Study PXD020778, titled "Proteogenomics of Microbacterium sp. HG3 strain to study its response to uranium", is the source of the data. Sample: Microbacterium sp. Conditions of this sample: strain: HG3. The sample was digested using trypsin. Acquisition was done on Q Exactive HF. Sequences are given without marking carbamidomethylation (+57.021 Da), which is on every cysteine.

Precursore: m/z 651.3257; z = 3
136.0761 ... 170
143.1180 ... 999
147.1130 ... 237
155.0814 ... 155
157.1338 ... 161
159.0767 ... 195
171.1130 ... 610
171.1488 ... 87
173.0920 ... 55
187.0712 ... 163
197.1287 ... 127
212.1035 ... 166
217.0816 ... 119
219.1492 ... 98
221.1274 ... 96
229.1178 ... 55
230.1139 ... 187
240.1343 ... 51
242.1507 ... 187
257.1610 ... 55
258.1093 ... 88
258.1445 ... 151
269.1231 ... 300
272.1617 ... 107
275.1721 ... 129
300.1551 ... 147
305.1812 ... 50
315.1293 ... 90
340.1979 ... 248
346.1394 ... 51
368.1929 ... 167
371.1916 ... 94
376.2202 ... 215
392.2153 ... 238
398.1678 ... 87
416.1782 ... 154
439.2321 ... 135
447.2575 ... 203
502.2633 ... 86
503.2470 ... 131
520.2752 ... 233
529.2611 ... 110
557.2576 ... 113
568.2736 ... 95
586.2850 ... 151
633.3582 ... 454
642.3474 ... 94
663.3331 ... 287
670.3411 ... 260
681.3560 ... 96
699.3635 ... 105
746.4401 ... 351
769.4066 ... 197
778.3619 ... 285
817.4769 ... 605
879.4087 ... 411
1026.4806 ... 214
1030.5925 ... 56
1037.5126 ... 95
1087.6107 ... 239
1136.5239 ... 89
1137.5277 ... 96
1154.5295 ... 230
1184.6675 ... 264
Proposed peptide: AVTGAGEIVGAFTDSEATQK (99%)
Formula: C83H134N22O32 | Theoretical neutral mass: 1950.9535 Da | Error: +0.9 ppm | Bonds covered: 13 of 19 | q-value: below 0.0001 | Observed mass: 1950.955 Da | Order taken from the database: A1-V2, G4-E7, G10-A11, S15-E16
Peak labels:
147.1130	y1
275.1721	y2
376.2202	y3
447.2575	y4
663.3331	y6
778.3619	y7
879.4087	y8
1026.4806	y9
1154.5295	y11
171.1130	b2
272.1617	b3
586.2850	b7
699.3635	b8
257.1610	y2-H2O
258.1445	y2-NH3
1136.5239	y11-H2O
439.2321	b6-H2O
568.2736	b7-H2O
681.3560	b8-H2O
143.1180	a2
155.0814	int(AT-H2O)
159.0767	int(TG)
173.0920	int(AT)
187.0712	int(GE)
212.1035	int(TQ-H2O)
217.0816	int(TD)
230.1139	int(TQ)
258.1093	int(AGE)
300.1551	int(GEI)
315.1293	int(GAGE)
371.1916	int(AGEI)
1137.5277	y11-H2O 13C